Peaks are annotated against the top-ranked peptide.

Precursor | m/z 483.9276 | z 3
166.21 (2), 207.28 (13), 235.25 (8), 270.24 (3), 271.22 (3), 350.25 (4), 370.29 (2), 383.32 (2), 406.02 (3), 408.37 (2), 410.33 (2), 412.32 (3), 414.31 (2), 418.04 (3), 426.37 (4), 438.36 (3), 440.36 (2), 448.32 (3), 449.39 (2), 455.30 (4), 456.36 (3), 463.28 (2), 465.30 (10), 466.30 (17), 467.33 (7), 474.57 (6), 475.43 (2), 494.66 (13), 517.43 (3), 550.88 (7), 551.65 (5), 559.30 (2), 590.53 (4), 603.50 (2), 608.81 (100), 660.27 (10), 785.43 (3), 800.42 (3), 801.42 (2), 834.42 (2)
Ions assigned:
ion	m/z
y(11)++	608.81
a(2)	207.28
y(9)++	494.66
b(2)	235.25
y(10)++	550.88
b(3)	350.25
y(4)	517.43
b(8)++	418.04
b(4)	463.28
b(8)	834.42
Shortlist:
- SFDLGKGEVIKAW (99%)
Mods: none; Monoisotopic mass: 1448.7664 Da; Mass error: -3.7 ppm; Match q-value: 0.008; Protein match: Peptidyl-prolyl cis-trans isomerase FKBP4 (FKBP4, Q02790); Species: Homo sapiens; Observed mass: 1448.761 Da

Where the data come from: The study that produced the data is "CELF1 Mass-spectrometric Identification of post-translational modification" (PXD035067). The specimen is from Homo sapiens. Sample details: strain: MCF-10A; material: cells, GFP-CELF1 immunoprecipitate gel band; genotype: overexpression of GFP-tagged wild-type CELF1; extract: chymotrypsin digest. The peptides result from digestion with chymotrypsin. Fragment spectra were generated by CID and measured on Orbitrap Fusion Lumos. Fragments were measured at unit resolution, so match them within 0.5 m/z.